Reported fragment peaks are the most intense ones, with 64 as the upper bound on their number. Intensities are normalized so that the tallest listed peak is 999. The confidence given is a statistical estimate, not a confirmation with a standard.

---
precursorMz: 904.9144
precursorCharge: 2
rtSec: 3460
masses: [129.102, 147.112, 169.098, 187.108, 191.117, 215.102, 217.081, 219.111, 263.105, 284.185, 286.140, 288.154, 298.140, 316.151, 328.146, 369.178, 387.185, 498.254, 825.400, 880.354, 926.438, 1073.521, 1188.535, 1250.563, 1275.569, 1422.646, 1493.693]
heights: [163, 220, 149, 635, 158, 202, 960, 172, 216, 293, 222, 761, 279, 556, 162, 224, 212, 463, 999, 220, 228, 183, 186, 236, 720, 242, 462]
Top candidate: TN(+0.98)VAFSDFTPTEYSTK, fairly confident, 95%
Calculated mass: 1807.8152 Da
Error: -0.5 ppm
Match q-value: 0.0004
Precursor neutral mass: 1807.814 Da
Fragment ions: y1-H2O = 129.102, y1 = 147.112, N(+0.98)V-CO internal = 187.108, AF-CO internal = 191.117, N(+0.98)V internal = 215.102, b2 = 217.081, AF internal = 219.111, N(+0.98)VA internal = 286.140, a3 = 288.154, b3-H2O = 298.140, b3 = 316.151, PTE internal = 328.146, b4-H2O = 369.178, b4 = 387.185, y4 = 498.254, y7 = 825.400, y8 = 926.438, y9 = 1073.521, y10 = 1188.535, y11 = 1275.569, y12 = 1422.646, y13 = 1493.693

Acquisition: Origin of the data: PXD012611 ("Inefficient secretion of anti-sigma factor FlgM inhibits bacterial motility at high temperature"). organism=Escherichia coli. Conditions of this sample: run type: fraction series; material: cells; pool: peptides of all growth temperatures (37°C and 42°C); extract: high pH reversed-phase peptide fraction. Proteins were subjected to digestion with trypsin. MS/MS acquired on Q Exactive.